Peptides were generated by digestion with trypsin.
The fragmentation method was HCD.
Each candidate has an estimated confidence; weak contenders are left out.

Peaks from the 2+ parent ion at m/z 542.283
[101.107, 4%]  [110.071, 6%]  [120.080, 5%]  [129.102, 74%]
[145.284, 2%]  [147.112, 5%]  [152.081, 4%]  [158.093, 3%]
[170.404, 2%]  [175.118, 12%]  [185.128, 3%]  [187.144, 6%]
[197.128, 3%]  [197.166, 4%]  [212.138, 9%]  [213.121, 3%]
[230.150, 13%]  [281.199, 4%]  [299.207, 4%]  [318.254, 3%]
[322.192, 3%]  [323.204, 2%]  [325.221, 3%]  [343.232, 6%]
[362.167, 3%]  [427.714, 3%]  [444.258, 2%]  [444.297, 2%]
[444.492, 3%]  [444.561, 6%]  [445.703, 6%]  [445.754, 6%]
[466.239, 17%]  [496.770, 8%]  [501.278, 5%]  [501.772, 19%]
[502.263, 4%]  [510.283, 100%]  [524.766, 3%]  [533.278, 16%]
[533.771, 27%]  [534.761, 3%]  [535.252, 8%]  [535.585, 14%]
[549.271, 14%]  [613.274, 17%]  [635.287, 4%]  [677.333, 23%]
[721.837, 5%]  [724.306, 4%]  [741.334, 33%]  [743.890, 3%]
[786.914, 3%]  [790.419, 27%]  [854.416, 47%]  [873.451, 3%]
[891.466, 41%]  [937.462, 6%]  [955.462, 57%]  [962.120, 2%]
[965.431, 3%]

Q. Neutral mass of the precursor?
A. Neutral mass: 1082.551 Da; formula: (m/z − 1.00728) × 2.

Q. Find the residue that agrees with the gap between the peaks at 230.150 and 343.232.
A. For a gap of 113.082, the match is leucine or isoleucine (L/I), with residue mass 113.084.

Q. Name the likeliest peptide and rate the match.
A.
1. KTIQM(ox)GSFR | 99%

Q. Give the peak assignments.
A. prec-CH4SO²⁺ (510.283), y8 (955.462), y7 (854.416), y8-CH4SO (891.466), y6 (741.334), prec-NH3²⁺ (533.771), y7-CH4SO (790.419), y6-CH4SO (677.333), y5 (613.274), y4 (466.239), prec-H2O²⁺ (533.278), b2 (230.150), y1 (175.118), b2-H2O (212.138), y8-H2O (937.462), b3 (343.232), immonium F (120.080), y6-NH3 (724.306), a1 (101.107), b2-NH3 (213.121), y6-H2O²⁺ (362.167), y7²⁺ (427.714), b3-H2O (325.221), y1-NH3 (158.093)

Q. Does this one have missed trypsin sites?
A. The sequence shows 1: after K1.

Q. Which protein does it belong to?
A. Protein canopy homolog 2 (CNPY2, Q9Y2B0), residues 49 to 57.